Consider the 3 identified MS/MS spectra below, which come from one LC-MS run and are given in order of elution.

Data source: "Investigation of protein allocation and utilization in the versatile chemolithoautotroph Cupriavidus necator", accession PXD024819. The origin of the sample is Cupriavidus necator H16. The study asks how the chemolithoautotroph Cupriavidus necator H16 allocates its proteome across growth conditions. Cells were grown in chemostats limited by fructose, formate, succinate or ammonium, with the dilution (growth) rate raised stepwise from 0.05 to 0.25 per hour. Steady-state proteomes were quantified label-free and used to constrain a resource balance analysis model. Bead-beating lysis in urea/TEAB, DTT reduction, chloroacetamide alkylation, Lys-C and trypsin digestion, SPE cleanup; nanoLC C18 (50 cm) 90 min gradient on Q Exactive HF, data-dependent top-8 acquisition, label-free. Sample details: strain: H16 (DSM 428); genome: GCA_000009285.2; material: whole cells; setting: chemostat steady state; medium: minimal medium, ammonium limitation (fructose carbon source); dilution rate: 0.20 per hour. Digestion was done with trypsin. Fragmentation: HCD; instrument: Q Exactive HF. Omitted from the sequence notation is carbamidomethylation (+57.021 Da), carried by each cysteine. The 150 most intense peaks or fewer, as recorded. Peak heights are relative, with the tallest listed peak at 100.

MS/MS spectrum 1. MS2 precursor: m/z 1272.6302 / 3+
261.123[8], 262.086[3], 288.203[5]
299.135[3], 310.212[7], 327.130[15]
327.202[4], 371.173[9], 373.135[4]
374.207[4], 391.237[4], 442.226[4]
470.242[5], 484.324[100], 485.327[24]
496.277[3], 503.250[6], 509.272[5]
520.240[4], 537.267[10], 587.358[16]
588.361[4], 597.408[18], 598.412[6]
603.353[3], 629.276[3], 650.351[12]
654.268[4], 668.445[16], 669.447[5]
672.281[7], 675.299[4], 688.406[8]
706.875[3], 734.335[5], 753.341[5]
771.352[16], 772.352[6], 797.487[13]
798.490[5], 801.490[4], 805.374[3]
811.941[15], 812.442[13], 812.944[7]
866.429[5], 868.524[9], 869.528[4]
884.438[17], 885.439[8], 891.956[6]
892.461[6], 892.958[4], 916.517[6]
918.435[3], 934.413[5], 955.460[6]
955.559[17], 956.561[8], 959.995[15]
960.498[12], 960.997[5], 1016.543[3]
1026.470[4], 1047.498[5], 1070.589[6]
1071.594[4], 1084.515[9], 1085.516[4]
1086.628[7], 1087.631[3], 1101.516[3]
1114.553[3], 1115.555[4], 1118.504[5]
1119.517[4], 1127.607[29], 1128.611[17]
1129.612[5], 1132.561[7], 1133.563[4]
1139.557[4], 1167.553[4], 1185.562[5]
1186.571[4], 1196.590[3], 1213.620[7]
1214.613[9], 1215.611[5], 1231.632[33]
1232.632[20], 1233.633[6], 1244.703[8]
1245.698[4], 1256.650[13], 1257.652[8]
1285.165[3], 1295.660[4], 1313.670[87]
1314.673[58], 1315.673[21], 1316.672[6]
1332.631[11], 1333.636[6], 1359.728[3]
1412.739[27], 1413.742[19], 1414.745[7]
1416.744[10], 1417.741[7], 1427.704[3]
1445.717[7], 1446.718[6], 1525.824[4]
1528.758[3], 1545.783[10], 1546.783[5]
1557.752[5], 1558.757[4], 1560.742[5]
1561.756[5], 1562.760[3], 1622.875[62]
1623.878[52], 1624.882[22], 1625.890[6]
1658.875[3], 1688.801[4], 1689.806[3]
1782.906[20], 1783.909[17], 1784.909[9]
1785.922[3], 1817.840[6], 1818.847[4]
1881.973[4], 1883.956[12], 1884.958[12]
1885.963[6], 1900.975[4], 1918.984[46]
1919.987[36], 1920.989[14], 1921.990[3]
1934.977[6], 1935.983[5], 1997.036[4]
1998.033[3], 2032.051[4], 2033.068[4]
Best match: AAALDN(deam)DVIAETFIDGAELTCPIVGEGDSAEALPVIR via the M+2 peak
P(correct): 0.90
Modified residues: deamidation on N6 | Formula: C165H265N41O60S | Intensity explained: 67% | Taxon: Cupriavidus necator | Measured neutral mass: 3814.869 Da (M+2 peak) | Stretches of unproven order: A1-L4, N6-D7, A10-E11, G16-A17, P34-V35, I36-R37
Explained peaks:
484.32 → y4
1313.67 → y13
1622.88 → y16
1314.67 → y13 13C
1623.88 → y16 13C
1127.61 → y11
1412.74 → y14
485.33 → y4 13C
1624.88 → y16 13C2
1315.67 → y13 13C2
1782.91 → y17
1413.74 → y14 13C
597.41 → y5
1128.61 → y11 13C
1783.91 → y17 13C
884.44 → b9
955.56 → y9
668.45 → y6
771.35 → b8
811.94 → y16²⁺
797.49 → y7
1256.65 → y12
812.44 → y16²⁺ 13C
1883.96 → y18
1884.96 → y18 13C
1332.63 → b13
1784.91 → y17 13C2
1084.52 → b11
868.52 → y8
371.17 → int CPI
1257.65 → y12 13C
885.44 → b9 13C
956.56 → y9 13C
310.21 → int PIV
1414.75 → y14 13C2
1445.72 → b14
672.28 → b7
812.94 → y16²⁺ 13C2
891.96 → y17²⁺
1070.59 → y10
1333.64 → b13 13C
1885.96 → y18 13C2
598.41 → y5 13C
772.35 → b8 13C
1625.89 → y16 13C3
1316.67 → y13 13C3
892.46 → y17²⁺ 13C
1446.72 → b14 13C
1817.84 → b18
1185.56 → b12
1561.76 → b15 13C
1560.74 → b15
288.20 → y2
753.34 → b8-H2O
798.49 → y7 13C
1129.61 → y11 13C2
669.45 → y6 13C
470.24 → int CPIV
866.43 → b9-H2O
1818.85 → b18 13C
327.20 → b4
1525.82 → y15
1997.04 → y19
1688.80 → b17
654.27 → b7-H2O
373.14 → int DGAE
1167.55 → b12-H2O
892.96 → y17²⁺ 13C2
442.23 → b5
1085.52 → b11 13C
1295.66 → y13-H2O
1186.57 → b12 13C
1071.59 → y10 13C
869.53 → y8 13C
706.88 → y14²⁺
1998.03 → y19 13C
1785.92 → y17 13C3
262.09 → int TC
496.28 → int PIVGE
1562.76 → b15 13C2
1689.81 → b17 13C
1427.70 → b14-H2O

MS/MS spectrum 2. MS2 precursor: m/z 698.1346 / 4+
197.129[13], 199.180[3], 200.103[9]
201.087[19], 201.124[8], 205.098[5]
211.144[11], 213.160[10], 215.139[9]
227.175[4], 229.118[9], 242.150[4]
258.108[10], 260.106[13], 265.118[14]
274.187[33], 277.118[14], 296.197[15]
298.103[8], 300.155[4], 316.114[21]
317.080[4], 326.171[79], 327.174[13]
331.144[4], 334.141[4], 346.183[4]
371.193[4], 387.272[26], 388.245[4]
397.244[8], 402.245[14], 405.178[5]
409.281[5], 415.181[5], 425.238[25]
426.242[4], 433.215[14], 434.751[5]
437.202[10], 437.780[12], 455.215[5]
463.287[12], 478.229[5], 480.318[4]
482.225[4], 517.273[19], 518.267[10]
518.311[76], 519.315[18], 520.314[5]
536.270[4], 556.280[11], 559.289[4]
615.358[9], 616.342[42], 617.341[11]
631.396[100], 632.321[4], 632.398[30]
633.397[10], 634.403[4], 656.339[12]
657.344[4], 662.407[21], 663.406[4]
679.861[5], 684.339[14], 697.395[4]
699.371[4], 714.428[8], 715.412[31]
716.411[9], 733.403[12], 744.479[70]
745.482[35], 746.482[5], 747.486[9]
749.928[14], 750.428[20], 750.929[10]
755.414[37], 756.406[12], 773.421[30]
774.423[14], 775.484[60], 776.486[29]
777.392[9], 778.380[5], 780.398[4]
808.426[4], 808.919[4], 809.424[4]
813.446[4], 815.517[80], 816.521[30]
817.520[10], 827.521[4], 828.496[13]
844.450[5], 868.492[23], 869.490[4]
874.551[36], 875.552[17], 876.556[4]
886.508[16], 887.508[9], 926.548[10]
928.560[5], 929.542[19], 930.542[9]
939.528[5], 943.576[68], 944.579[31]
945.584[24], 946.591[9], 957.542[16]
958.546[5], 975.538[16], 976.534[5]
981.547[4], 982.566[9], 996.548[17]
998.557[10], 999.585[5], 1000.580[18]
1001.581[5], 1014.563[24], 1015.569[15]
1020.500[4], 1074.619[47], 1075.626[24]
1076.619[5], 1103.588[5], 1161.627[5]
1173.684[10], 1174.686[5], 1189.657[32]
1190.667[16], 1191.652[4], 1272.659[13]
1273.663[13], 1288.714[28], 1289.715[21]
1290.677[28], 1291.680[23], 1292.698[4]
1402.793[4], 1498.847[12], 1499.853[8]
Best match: EYGKPVVIAGFEPLDVMQAILMLVR via the M+1 peak
P(correct): 0.99
Modified residues: none | Formula: C129H210N30O34S2 | Intensity explained: 68% | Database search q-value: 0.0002 | Taxon: Cupriavidus necator | Measured neutral mass: 2788.509 Da (M+1 peak) | Stretches of unproven order: E1-K4, P5-V7, P13-L14, V24-R25
Explained peaks:
631.40 → y5
815.52 → y7
326.17 → int PLD
518.31 → y4
744.48 → y6
943.58 → y8
1074.62 → y9
755.41 → b7-H2O
745.48 → y6 13C
274.19 → y2
944.58 → y8 13C
816.52 → y7 13C
632.40 → y5 13C
773.42 → b7
1288.71 → y11
1290.68 → b12
387.27 → y3
425.24 → int PLDV
945.58 → y8 13C2
1075.63 → y9 13C
1014.56 → b10
868.49 → b8-H2O
1291.68 → b12 13C
1289.72 → y11 13C
750.43 → y13²⁺ 13C
929.54 → a9
519.32 → y4 13C
996.55 → b10-H2O
886.51 → b8
957.54 → b9
1015.57 → b10 13C
296.20 → int PVV
684.34 → int PLDVMQ
774.42 → b7 13C
265.12 → a2
277.12 → int FE
749.93 → y13²⁺
327.17 → int PLD 13C
1272.66 → b12-H2O
1273.66 → b12-H2O 13C
260.11 → int MQ
197.13 → int PV
656.34 → b6-H2O
1498.85 → y13
211.14 → int PL
556.28 → int PLDVM
817.52 → y7 13C2
750.93 → y13²⁺ 13C2
926.55 → y8-NH3
213.16 → int VI
1173.68 → y10
633.40 → y5 13C2
930.54 → a9 13C
887.51 → b8 13C
229.12 → int LD
946.59 → y8 13C3
200.10 → int QA
1499.85 → y13 13C
201.12 → int LD-CO
746.48 → y6 13C2
409.28 → int PVVI
434.75 → b8-H2O²⁺
939.53 → b9-H2O
1174.69 → y10 13C
1161.63 → b11
405.18 → int AGFE
205.10 → int GF
478.23 → b4
520.31 → y4 13C2
455.22 → int EPLD
958.55 → b9 13C
869.49 → b8-H2O 13C
334.14 → int GFE
480.32 → int PVVIA
426.24 → int PLDV 13C
657.34 → b6-H2O 13C
227.18 → int IL
331.14 → int MQA
634.40 → y5 13C3
242.15 → int IAG
808.43 → b15²⁺
199.18 → int IL-CO

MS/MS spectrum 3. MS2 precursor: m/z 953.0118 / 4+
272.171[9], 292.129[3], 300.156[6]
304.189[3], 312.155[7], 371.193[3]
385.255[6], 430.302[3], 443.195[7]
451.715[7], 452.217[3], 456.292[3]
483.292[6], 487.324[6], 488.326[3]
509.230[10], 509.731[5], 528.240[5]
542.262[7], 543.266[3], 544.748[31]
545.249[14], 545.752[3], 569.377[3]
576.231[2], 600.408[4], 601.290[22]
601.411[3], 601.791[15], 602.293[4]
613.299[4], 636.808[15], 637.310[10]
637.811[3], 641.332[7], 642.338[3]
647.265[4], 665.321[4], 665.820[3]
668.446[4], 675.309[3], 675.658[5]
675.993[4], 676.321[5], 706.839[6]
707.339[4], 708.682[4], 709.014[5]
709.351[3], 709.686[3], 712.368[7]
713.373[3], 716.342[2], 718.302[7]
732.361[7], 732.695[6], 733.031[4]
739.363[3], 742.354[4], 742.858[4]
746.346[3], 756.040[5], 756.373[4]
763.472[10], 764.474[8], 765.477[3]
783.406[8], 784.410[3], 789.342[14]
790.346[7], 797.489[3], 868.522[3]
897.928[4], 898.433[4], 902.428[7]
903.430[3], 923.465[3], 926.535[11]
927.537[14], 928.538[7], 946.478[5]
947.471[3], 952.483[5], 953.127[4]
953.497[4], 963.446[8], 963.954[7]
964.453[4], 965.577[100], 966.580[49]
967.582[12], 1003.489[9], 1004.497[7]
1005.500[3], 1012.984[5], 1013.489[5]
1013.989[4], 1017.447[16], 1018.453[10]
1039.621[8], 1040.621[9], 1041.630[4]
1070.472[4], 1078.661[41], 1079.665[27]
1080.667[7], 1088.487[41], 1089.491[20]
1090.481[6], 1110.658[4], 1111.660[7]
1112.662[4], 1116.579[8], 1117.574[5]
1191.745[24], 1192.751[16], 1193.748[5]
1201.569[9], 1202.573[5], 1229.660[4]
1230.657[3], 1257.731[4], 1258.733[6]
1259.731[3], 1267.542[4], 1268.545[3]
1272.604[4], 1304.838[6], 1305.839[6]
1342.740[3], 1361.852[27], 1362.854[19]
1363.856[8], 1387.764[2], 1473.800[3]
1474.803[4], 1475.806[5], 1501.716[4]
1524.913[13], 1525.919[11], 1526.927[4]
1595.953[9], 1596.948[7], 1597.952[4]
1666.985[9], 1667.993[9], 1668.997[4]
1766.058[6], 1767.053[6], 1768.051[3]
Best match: YPEDAAAAIDALAGTAPDVMVVAAYGLILPAEVLALPR via the M+1 peak
P(correct): 0.98
Modified residues: none | Formula: C174H279N41O52S | Intensity explained: 56% | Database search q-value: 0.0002 | Taxon: Cupriavidus necator | Measured neutral mass: 3808.018 Da (M+1 peak) | Stretches of unproven order: Y1-A5, G14-A16, P17-V21, P37-R38
Explained peaks:
965.58 → y9
966.58 → y9 13C
1078.66 → y10
1088.49 → b11
1361.85 → y13
1079.67 → y10 13C
1191.75 → y11
1089.49 → b11 13C
1362.85 → y13 13C
1192.75 → y11 13C
1017.45 → b10
789.34 → b8
1524.91 → y14
967.58 → y9 13C2
1525.92 → y14 13C
1018.45 → b10 13C
1666.99 → y16
272.17 → y2
1201.57 → b12
1595.95 → y15
1667.99 → y16 13C
1363.86 → y13 13C2
641.33 → int PDVMVV
1596.95 → y15 13C
443.20 → int PDVM
1080.67 → y10 13C2
718.30 → b7
542.26 → int PDVMV
312.16 → int PDV
790.35 → b8 13C
902.43 → b9
483.29 → y9²⁺
1304.84 → y12
1767.05 → y17 13C
385.26 → y3
1766.06 → y17
300.16 → int AID
1305.84 → y12 13C
1202.57 → b12 13C
1193.75 → y11 13C2
1272.60 → b13
668.45 → y6
647.27 → b6
1669.00 → y16 13C2
1070.47 → b11-H2O
1597.95 → y15 13C2
1526.93 → y14 13C2
1501.72 → b16
903.43 → b9 13C
797.49 → y7
371.19 → int AAID
1768.05 → y17 13C2
569.38 → y5
456.29 → y4
868.52 → y8
642.34 → int PDVMVV 13C
292.13 → int AYG
543.27 → int PDVMV 13C
576.23 → b5